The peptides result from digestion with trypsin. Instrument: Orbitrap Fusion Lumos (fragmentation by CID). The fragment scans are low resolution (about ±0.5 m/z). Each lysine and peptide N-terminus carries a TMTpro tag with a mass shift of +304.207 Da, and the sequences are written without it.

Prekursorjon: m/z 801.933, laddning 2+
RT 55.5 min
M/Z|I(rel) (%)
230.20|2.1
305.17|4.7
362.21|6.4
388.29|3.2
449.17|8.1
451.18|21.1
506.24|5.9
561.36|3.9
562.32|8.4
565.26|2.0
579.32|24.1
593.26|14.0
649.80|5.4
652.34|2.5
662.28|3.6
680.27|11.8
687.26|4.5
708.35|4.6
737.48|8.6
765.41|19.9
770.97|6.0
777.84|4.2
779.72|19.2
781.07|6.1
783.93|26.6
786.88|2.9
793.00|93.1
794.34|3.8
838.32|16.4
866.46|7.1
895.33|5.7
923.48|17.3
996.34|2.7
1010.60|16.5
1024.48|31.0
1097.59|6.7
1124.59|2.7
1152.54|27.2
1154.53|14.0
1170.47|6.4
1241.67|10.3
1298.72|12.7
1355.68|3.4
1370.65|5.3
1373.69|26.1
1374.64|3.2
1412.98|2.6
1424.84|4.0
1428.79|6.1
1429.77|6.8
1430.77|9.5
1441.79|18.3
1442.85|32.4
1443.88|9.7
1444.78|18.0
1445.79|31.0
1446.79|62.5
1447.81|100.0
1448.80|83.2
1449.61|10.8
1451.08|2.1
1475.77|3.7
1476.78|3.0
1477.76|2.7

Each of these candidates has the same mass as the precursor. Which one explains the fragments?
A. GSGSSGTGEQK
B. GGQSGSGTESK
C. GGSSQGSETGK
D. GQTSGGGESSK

A - GSGSSGTGEQK.

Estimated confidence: very high
Identified fragments: 451.18 (y1 +K); 579.32 (y2 +Q); 708.35 (y3 +E); 765.41 (y4 +G); 866.46 (y5 +T); 923.48 (y6 +G); 1010.60 (y7 +S); 1097.59 (y8 +S); 1154.53 (y9 +G); 1241.67 (y10 +S); 362.21 (b1 +G); 449.17 (b2 +S); 506.24 (b3 +G); 593.26 (b4 +S); 680.27 (b5 +S); 737.48 (b6 +G); 838.32 (b7 +T); 895.33 (b8 +G); 1024.48 (b9 +E); 1152.54 (b10 +Q); 561.36 (y2-H2O); 562.32 (y2-NH3); 662.28 (b5-H2O); 565.26 (a4); 652.34 (a5); 1124.59 (a10); 793.00 (parent-H2O(2+))